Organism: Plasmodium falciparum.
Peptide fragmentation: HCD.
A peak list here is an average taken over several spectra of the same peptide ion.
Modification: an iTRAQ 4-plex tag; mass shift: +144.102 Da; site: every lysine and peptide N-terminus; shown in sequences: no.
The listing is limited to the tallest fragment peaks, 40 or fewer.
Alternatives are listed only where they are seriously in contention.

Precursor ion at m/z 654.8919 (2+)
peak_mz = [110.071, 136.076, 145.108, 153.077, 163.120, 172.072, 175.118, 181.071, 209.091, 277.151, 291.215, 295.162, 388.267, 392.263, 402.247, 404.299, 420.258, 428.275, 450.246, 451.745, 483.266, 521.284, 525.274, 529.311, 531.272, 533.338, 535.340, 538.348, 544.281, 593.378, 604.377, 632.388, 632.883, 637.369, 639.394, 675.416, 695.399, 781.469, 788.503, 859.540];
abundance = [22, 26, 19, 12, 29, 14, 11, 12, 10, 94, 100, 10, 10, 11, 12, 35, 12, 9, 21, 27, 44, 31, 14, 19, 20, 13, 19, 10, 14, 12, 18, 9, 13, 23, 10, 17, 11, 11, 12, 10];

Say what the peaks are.
291.215 y1; 420.258 y2; 533.338 y3; 604.377 y4; 675.416 y5; 788.503 y6; 859.540 y7; 450.246 b3; 521.284 b4; 402.247 y2-H2O; 136.076 Imm-Y; 145.108 whole tag

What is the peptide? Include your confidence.
AYAALAALEK (firm, 99%)

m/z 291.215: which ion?
Ion y1 is the peak at m/z 291.215: the last residue (K), charge 1+.

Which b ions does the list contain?
b3 and b4.

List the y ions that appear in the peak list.
y1, y2, y3, y4, y5, y6 and y7.